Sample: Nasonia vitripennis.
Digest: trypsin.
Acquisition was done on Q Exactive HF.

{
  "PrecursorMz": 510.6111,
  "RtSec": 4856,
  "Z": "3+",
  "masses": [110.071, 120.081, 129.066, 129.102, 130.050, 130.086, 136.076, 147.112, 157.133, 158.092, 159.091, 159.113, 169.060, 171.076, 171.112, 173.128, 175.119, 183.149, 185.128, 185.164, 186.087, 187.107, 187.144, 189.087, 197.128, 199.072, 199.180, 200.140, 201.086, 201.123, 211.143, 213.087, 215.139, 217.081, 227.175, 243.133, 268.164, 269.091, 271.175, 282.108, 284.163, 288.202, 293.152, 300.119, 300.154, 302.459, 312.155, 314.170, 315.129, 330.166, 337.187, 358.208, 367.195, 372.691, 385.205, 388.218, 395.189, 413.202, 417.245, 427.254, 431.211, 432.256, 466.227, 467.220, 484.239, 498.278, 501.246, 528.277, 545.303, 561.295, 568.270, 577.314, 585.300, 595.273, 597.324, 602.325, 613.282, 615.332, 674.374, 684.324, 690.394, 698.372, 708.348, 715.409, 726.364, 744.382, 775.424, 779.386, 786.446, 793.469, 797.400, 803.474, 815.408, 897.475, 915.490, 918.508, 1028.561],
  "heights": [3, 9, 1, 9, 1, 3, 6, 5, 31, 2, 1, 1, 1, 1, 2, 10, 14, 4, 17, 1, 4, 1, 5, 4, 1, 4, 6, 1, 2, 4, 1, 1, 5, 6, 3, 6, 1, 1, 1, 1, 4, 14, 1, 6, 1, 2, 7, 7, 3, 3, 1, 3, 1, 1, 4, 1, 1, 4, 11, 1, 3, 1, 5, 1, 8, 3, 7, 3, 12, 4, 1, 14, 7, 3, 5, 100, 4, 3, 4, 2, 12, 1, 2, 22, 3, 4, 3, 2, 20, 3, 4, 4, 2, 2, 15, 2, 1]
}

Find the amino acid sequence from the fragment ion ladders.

The 3+ precursor ion, m/z 510.6111, has neutral mass 1528.811 Da.

y ladder (C-terminus first), start = water + proton (19.018):
y1 175.119: +156.101 = R
y2 288.202: +113.083 = L/I
y3 417.245: +129.043 = E
y4 545.303: +128.058 = Q
y5 602.325: +57.022 = G
y6 715.409: +113.084 = L/I
y7 786.446: +71.037 = A
y8 915.490: +129.044 = E
Last y ion to MH+: 614.33 = residues not identified by this step

b ladder from the N-terminus, baseline proton = 1.007:
b2 185.128: +184.121 = a gap (could be A + L/I, in either order)
b3 314.170: +129.042 = E
b 615.332: +301.162 = residues not identified by this step
b 744.382: +129.050 = E
b 815.408: +71.026 = A

Result: <184.121>E<301.162>EALGQELR, incomplete where a mass is shown. I and L are not distinguished.

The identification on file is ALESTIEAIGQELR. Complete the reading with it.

184.121: AL, 184.121 by calculation
301.162: STI, 301.164 by calculation
Peptide mass: 1528.810 Da (calculated).

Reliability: near certain, 99%
Interpreted peaks: a2 = 157.133 | y1-NH3 = 158.092 | int ST-H2O = 171.076 | int IG = 171.112 | y1 = 175.119 | b2 = 185.128 | int GQ = 186.087 | int TI-CO = 187.144 | int ST = 189.087 | int TI-H2O = 197.128 | int ES-H2O = 199.072 | int EA = 201.086 | int TI = 215.139 | int ES = 217.081 | int LE = 243.133 | y2-NH3 = 271.175 | y2 = 288.202 | y5-NH3^2+ = 293.152 | int LES-H2O = 312.155 | b3 = 314.170 | int GQE = 315.129 | int LES = 330.166 | y6^2+ = 358.208 | y3 = 417.245 | int IEAI = 427.254 | int LEST = 431.211 | b5-H2O = 484.239 | y4-NH3 = 528.277 | y4 = 545.303 | y5-NH3 = 585.300 | b6-H2O = 597.324 | y5 = 602.325 | b6 = 615.332 | y6 = 715.409 | b7-H2O = 726.364 | b7 = 744.382 | y7 = 786.446 | b8-H2O = 797.400 | b8 = 815.408 | y8-H2O = 897.475 | y8 = 915.490